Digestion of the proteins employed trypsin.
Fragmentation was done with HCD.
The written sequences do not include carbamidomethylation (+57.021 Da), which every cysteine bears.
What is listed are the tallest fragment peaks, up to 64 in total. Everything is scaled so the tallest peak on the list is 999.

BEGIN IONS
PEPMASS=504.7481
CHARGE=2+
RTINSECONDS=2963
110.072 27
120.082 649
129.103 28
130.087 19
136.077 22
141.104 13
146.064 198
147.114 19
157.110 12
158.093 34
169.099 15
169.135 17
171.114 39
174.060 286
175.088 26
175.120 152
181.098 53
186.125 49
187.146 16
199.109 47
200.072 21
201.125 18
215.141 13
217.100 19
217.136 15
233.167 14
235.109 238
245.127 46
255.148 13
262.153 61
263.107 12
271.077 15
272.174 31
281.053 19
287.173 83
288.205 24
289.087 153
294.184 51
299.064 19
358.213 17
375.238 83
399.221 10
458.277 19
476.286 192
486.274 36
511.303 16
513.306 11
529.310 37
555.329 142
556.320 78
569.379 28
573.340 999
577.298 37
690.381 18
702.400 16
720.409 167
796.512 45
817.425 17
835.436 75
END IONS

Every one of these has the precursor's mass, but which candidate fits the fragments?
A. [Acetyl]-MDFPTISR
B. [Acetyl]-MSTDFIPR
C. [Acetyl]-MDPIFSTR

Answer: A ([Acetyl]-MDFPTISR). A count of matched b and y ions gives 10 for A, 4 for B and 5 for C.

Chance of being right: 0.99
Marked peaks:
175.120 → y1
262.153 → y2
375.238 → y3
476.286 → y4
573.340 → y5
287.173 → y5^2
720.409 → y6
835.436 → y7
174.060 → b1
289.087 → b2
157.110 → y1-18
158.093 → y1-17
245.127 → y2-17
358.213 → y3-17
458.277 → y4-18
555.329 → y5-18
702.400 → y6-18
817.425 → y7-18
271.077 → b2-18
146.064 → a1
171.114 → int PT-28
181.098 → int PT-18
187.146 → int TI-28
199.109 → int PT
201.125 → int IS
215.141 → int TI
235.109 → int DF-28
263.107 → int DF
120.082 → Imm-F